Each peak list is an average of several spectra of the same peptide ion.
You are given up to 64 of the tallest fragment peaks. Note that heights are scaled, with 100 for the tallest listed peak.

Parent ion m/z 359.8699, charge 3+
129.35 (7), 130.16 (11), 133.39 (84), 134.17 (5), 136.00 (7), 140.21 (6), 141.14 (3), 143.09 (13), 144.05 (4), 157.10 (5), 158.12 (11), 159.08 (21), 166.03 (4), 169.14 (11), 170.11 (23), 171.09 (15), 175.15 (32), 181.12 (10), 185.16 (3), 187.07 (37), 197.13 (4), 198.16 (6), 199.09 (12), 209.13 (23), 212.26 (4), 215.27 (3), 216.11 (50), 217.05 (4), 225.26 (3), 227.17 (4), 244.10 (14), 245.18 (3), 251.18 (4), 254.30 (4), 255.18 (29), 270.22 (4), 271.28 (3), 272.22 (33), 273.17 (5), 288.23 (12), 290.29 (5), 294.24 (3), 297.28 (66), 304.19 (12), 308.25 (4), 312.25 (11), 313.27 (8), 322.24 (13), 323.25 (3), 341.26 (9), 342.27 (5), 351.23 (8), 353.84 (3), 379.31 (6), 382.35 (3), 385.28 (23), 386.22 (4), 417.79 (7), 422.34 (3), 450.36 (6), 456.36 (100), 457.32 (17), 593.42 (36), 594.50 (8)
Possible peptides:
1. GWAGIHAIPR: 0.99
Chemical formula: C50H76N16O11
Monoisotopic mass: 1076.5879 Da
Explained intensity: 51%
Bond coverage: 7 of 9
Species: Zea mays
Residues whose order the peaks leave open: G1-W2, G4-I5
Fragment assignments: 175.15: y1; 272.22: y2; 385.28: y3; 456.36: y4; 593.42: y5; 297.28: y5++; 382.35: y7++; 417.79: y8++; 244.10: b2; 157.10: y1-H2O; 216.11: a2; 158.12: y1-NH3 or b3++; 255.18: y2-NH3 or y7+++; 159.08: W immonium; 386.22: y3 isotope; 457.32: y4 isotope; 594.50: y5 isotope

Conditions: organism=Zea mays. Fragmentation: HCD. The fragment scans are low resolution (about ±0.5 m/z).